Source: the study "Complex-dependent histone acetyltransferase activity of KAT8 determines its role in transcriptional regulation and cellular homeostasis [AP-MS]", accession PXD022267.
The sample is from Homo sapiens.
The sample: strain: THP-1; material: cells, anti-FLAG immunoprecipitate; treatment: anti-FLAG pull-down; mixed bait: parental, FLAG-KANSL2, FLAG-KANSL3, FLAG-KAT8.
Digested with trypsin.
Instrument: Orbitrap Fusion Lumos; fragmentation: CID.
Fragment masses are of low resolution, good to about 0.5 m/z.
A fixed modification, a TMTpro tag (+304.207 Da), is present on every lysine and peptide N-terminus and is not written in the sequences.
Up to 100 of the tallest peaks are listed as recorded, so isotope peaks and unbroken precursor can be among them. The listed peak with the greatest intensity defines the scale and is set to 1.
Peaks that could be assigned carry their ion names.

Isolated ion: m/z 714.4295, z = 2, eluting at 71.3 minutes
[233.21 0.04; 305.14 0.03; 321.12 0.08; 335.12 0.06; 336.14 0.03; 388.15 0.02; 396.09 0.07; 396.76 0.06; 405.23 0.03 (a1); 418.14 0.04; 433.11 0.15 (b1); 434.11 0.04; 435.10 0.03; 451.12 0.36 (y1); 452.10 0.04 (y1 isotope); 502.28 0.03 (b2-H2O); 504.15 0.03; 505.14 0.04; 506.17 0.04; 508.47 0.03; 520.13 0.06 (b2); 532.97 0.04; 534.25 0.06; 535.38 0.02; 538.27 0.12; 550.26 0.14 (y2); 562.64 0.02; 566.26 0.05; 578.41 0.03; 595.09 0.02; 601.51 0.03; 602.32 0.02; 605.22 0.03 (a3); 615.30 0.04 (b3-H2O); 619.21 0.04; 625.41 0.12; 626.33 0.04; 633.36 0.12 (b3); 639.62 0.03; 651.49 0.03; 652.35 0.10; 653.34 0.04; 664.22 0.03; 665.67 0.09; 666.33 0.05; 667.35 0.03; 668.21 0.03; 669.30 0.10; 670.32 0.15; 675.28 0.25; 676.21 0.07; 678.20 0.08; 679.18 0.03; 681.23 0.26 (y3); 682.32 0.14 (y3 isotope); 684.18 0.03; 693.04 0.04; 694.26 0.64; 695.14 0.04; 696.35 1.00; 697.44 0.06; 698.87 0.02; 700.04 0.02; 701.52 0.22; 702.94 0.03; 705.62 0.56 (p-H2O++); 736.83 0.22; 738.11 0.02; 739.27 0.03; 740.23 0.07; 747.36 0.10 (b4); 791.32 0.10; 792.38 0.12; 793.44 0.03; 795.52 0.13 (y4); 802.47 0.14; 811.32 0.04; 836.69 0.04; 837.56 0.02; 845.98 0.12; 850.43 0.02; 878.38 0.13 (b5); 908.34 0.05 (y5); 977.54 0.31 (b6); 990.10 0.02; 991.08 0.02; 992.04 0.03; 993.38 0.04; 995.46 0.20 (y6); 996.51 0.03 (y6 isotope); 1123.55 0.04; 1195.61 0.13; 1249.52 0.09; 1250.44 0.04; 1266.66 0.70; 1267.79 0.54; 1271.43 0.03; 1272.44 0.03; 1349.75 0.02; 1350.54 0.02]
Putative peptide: QSLNMVK [secure, 99%]
Modifications: only the fixed ones; Formula: C50[13C]14H112N12[15N]4O17S; Protein match: Histone acetyltransferase KAT8 (KAT8, Q9H7Z6); Taxon: Homo sapiens; Observed mass: 1426.844 Da; Stretches of unproven order: none